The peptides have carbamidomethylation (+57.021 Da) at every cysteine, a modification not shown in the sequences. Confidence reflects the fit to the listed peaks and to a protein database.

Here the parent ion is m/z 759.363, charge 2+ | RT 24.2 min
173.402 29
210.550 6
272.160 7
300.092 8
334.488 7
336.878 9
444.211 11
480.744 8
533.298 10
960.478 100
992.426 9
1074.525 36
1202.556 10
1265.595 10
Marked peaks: b5+ = 444.211, y9++ = 480.744, y5+ = 533.298, y9+ = 960.478, y10+ = 1074.525
Best match: SDLGANPTNDGSTIR (0.90)
Cleavages seen: 3 of 14 | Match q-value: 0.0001 | Measured neutral mass: 1516.711 Da | Cleavage: one end was not made by the enzyme

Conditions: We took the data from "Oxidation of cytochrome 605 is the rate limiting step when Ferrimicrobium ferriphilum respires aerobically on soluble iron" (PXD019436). Taxonomy: Ferrimicrobium acidiphilum DSM 19497. Conditions of this sample: strain: DSM 19497; material: cells. Enzyme used for proteolysis: trypsin. Run on Orbitrap Fusion, fragmented with HCD.